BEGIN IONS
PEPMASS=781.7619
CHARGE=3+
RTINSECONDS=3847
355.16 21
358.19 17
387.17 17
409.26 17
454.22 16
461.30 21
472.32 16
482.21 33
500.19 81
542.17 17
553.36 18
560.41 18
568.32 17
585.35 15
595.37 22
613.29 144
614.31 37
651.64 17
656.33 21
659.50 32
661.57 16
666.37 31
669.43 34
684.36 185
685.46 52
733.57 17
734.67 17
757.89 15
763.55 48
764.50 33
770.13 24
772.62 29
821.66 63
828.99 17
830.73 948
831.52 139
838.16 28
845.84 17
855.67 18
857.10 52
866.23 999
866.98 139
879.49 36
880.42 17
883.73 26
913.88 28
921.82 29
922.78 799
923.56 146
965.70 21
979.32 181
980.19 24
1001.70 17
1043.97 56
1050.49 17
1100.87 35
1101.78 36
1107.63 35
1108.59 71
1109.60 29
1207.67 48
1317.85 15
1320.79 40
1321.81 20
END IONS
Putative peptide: AADELLAPNFALHTPLPSAPGIK - 99%
PTMs: none
Chemical formula: C108H171N27O31
Calculated mass: 2342.2634 Da
Error: +0.2 ppm
Intensity explained: 71%
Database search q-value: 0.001
Precursor neutral mass: 2342.264 Da
Stretches of unproven order: A1-E4, P8-T14, P15-L16, P17-A19, P20-K23
Assignments:
  387.17 b4
  482.21 b5-H2O
  500.19 b5
  595.37 b6-H2O
  613.29 b6
  614.31 b6 13C
  656.33 a7
  666.37 b7-H2O
  669.43 y7
  684.36 b7
  685.46 b7 13C
  830.73 y16++
  838.16 b16++
  857.10 y17-H2O++
  866.23 y17++
  879.49 y9
  880.42 y9 13C
  922.78 y18++
  965.70 b19++
  979.32 y19++

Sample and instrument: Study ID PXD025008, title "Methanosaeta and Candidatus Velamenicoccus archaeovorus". Metaproteomics of a methanogenic limonene-degrading enrichment culture containing Methanosaeta and the Omnitrophica (OP3) epibiont Candidatus Velamenicoccus archaeovorus, to study its predatory metabolism. Two replicate cultures were split by differential centrifugation into three cell fractions (10kS cells, 100S aggregates, 100S cells), each separated by SDS-PAGE into 10 gel slices. The digesting enzyme was trypsin. Mass spectrometer: LTQ Orbitrap Velos. Fragmentation method: CID. Fragment masses are of low resolution, good to about 0.5 m/z.